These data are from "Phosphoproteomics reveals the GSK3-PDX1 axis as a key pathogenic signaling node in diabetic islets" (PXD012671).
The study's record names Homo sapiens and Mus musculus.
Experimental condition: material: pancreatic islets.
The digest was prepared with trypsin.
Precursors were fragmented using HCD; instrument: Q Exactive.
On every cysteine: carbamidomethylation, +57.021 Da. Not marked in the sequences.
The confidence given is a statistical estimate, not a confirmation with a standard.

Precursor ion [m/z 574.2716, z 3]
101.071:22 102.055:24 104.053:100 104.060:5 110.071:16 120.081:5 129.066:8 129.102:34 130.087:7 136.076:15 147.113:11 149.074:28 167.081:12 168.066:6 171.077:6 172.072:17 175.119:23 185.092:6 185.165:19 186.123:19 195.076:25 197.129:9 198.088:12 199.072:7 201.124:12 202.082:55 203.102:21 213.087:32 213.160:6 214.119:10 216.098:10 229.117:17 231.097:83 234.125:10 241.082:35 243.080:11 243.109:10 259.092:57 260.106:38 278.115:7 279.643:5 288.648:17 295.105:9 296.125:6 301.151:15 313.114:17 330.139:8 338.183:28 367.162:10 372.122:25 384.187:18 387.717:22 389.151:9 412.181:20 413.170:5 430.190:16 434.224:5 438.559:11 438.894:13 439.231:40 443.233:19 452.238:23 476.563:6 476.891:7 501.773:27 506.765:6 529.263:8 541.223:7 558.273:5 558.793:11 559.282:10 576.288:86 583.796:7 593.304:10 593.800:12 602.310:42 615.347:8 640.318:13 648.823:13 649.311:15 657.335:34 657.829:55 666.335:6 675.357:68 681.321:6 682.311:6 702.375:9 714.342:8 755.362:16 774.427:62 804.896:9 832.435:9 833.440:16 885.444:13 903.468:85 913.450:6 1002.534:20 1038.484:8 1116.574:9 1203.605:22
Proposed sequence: EEMQSNVEVVHTYR (prob. 0.99)
Modifications: none; Chemical formula: C72H113N21O26S; Calculated mass: 1719.7886 Da; Backbone bonds with an ion: 12 of 13; Source protein: Protein NDRG1 (NDRG1, Q92597); Position in protein: 199-212; Taxon: Homo sapiens; Precursor neutral mass: 1719.793 Da; Residues the ladder does not order: none
Ion assignments: imm. Q (101.071), a1 (102.055), imm. M (104.053), imm. H (110.071), imm. Y (136.076), y1 (175.119), int NV-CO (186.123), int QS-H2O (198.088), int VE-CO (201.124), int SN (202.082), int NV (214.119), int QS (216.098), int VE (229.117), a2 (231.097), b2-H2O (241.082), b2 (259.092), int MQ (260.106), y4-H2O^2+ (279.643), y4^2+ (288.648), int SNV (301.151), int QSN (330.139), y2 (338.183), b3-H2O (372.122), y6^2+ (387.717), int EMQ (389.151), int SNVE (430.190), y3 (439.231), y7-H2O^2+ (443.233), y7^2+ (452.238), y8^2+ (501.773), y4-H2O (558.273), y9^2+ (558.793), y4 (576.288), y10-H2O^2+ (593.304), y10-NH3^2+ (593.800), y10^2+ (602.310), y11-NH3^2+ (657.829), y11^2+ (666.335), y5 (675.357), y6 (774.427), y7 (903.468), y8 (1002.534), y9 (1116.574), y10 (1203.605)